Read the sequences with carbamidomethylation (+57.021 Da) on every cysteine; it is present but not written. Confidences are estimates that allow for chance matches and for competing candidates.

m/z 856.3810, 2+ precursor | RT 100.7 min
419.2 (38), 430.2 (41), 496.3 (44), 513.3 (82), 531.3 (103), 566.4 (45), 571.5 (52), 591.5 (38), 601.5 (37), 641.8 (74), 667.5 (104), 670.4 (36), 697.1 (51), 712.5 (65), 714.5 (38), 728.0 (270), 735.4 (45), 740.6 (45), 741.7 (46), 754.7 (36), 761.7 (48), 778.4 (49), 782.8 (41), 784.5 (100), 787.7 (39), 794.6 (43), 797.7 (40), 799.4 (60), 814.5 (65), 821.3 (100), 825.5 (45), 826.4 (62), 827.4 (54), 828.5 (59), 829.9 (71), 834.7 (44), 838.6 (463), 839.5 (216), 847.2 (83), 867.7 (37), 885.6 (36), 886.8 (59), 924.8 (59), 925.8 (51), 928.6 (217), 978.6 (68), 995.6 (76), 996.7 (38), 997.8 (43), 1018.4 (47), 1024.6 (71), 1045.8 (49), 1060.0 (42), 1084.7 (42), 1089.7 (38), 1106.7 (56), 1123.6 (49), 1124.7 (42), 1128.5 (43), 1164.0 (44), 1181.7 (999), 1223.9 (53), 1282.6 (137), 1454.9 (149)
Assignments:
* 419.2 = y_3
* 430.2 = b_4
* 513.3 = b_5-H2O
* 531.3 = b_5
* 566.4 = y_4
* 591.5 = y_10++
* 667.5 = y_5
* 784.5 = b_8
* 814.5 = y_6
* 847.2 = prec-H2O++
* 928.6 = y_7
* 1084.7 = y_9
* 1181.7 = y_10
* 1282.6 = y_11
Suggested sequence: DGEQTPGVNFTFDER
Confidence: almost certain
Alternative assignments: nothing close
Chemical formula: C73H106N20O28
Explained intensity: 38%
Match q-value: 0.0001
From protein: 2-isopropylmalate synthase (leuA, A6QIQ3)
Observed mass: 1710.747 Da
Order taken from the database: D1-Q4, G7-V8, D13-R15

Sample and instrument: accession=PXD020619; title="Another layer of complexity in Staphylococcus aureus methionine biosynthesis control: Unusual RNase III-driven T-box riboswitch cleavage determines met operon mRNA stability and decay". Origin (species): Staphylococcus aureus subsp. aureus str. Newman. Digestion: trypsin. Ions fragmented via CID. MS2 resolution: low (0.5 m/z tolerance).